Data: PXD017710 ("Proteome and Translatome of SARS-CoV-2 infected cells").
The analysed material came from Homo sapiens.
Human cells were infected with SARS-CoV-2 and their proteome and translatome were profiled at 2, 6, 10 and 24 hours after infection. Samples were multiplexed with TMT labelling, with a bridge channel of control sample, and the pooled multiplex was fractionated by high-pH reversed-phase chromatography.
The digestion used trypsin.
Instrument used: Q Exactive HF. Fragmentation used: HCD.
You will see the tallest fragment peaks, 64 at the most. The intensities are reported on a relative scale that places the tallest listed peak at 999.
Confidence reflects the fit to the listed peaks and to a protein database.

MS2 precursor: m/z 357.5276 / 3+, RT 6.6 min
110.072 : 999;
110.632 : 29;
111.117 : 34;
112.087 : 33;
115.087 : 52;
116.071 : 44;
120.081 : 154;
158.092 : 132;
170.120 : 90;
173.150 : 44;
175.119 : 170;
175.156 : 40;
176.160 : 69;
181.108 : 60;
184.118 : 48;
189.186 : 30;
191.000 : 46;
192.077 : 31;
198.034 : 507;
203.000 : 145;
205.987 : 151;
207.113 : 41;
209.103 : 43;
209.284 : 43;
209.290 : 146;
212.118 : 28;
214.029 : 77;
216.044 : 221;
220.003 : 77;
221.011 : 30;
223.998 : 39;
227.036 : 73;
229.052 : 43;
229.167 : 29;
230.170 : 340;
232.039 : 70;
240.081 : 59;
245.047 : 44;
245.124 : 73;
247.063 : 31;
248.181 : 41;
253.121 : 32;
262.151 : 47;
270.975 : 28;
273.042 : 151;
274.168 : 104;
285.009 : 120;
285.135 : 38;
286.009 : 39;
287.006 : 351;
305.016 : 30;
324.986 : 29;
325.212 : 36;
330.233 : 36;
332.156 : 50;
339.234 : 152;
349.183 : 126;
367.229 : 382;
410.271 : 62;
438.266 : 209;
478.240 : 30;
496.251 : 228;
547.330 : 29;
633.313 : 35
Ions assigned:
  110.07 imm H
  112.09 imm R-17
  120.08 imm F
  158.09 y1-17
  175.12 y1
  181.11 int(AH-28)
  184.12 b1(2+)
  209.10 int(AH)
  230.17 tag ion
  245.12 y2-17
  262.15 y2
  285.14 int(HF)
  332.16 y3-17
  339.23 a1
  349.18 y3
  367.23 b1
  410.27 a2
  438.27 b2
  478.24 y4-18
  496.25 y4
  547.33 a3
  633.31 y5
Peptide call: [TMT6plex]-HAHFSSR (very strong, 99%)
Modified residues: a TMT 6/10/11-plex tag on the N-terminus; Molecular formula: C44[13C]4H72N15[15N]O12; Error: -1.0 ppm; Bonds covered: 6 of 6; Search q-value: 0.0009; Observed mass: 1069.561 Da; Stretches of unproven order: none